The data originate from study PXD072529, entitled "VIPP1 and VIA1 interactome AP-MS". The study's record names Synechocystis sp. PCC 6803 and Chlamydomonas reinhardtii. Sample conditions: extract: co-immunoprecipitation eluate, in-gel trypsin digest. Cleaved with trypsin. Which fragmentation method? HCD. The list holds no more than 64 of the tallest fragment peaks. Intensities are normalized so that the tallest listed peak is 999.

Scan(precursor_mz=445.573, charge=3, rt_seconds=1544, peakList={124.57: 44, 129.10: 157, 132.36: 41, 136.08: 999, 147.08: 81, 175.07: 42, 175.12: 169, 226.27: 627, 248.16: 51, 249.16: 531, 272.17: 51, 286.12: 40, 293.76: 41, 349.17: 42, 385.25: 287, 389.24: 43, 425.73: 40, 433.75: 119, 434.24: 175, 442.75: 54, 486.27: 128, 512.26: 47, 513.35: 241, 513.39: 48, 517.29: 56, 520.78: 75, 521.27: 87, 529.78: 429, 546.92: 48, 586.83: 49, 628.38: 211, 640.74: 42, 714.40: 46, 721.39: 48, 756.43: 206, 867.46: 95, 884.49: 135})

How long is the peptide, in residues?
It has 11 residues.

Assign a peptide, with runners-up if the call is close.
YISSQQDKPIR 99%

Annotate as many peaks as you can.
175.12	y1
385.25	y3
513.35	y4
628.38	y5
756.43	y6
884.49	y7
442.75	y7^2+
486.27	y8^2+
529.78	y9^2+
867.46	y7-17
433.75	y7-18^2+
434.24	y7-17^2+
520.78	y9-18^2+
521.27	y9-17^2+
249.16	a2
147.08	SS-28 internal
175.07	SS internal
136.08	imm(Y)

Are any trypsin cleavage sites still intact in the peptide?
None were missed.

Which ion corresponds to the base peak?
That's imm(Y) at m/z 136.08, in other words the immonium ion of tyrosine.

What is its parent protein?
Uncharacterized protein (CHLRE_17g744147v5, A0A2K3CS00, Chlamydomonas reinhardtii), residues 1497 to 1507.